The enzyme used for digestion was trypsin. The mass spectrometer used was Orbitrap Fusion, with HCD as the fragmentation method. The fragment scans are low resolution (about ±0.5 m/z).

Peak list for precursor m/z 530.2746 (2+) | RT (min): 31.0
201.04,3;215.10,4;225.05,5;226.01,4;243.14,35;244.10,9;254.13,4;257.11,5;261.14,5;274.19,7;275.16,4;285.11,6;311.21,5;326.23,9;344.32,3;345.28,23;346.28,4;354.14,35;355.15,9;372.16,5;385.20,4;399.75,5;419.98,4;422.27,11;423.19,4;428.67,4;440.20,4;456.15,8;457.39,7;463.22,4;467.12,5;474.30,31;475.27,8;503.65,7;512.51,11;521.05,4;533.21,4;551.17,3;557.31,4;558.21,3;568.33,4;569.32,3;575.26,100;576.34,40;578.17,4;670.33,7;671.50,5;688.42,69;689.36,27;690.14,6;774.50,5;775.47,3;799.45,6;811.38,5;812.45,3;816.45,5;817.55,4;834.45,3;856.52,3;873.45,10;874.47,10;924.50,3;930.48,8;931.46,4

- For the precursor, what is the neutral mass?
  1058.535 Da, from (m/z − 1.00728) × 2.

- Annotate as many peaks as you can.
  y(2) = 274.19 | y(3) = 345.28 | y(4) = 474.30 | y(5) = 575.26 | y(6) = 688.42 | y(7) = 816.45 | y(8) = 873.45 | y(9) = 930.48 | b(3) = 244.10 | b(4) = 372.16 | y(5)-H2O = 557.31 | y(6)-H2O = 670.33 | y(7)-NH3 = 799.45 | y(8)-NH3 = 856.52 | b(4)-H2O = 354.14 | b(6)-H2O = 568.33 | y(4) isotope = 475.27 | y(5) isotope = 576.34 | y(6) isotope = 689.36 | y(9) isotope = 931.46

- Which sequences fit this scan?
    EGGQLTEAVR (99%)

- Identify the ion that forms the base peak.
  m/z 575.26 is due to y(5), that is, the last 5 residues (TEAVR), charge 1+.